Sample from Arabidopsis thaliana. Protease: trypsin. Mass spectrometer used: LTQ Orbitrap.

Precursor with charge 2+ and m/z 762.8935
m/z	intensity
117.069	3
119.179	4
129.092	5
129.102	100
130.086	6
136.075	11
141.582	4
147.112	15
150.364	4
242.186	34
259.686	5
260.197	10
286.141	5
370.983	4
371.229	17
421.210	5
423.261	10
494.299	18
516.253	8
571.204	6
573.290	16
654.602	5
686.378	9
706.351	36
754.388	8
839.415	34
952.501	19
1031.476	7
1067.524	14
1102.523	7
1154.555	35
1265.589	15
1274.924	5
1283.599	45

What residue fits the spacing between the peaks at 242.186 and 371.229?
The difference is 129.043, which corresponds to glutamate (E), residue mass 129.043.

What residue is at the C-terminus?
K = lysine.

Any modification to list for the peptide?
No, none to report.

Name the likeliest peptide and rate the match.
LKESDISEEAYIK [99%]

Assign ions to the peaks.
- y1, 147.112
- y2, 260.197
- y3, 423.261
- y4, 494.299
- y7, 839.415
- y8, 952.501
- y9, 1067.524
- y10, 1154.555
- y11, 1283.599
- y12²⁺, 706.351
- b2, 242.186
- b3, 371.229
- b5, 573.290
- b6, 686.378
- b9, 1031.476
- b9²⁺, 516.253
- b10, 1102.523
- b11, 1265.589
- y1-H2O, 129.102
- y1-NH3, 130.086
- parent-NH3²⁺, 754.388
- imm(Y), 136.075

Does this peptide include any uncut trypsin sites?
It contains 1, located after K2.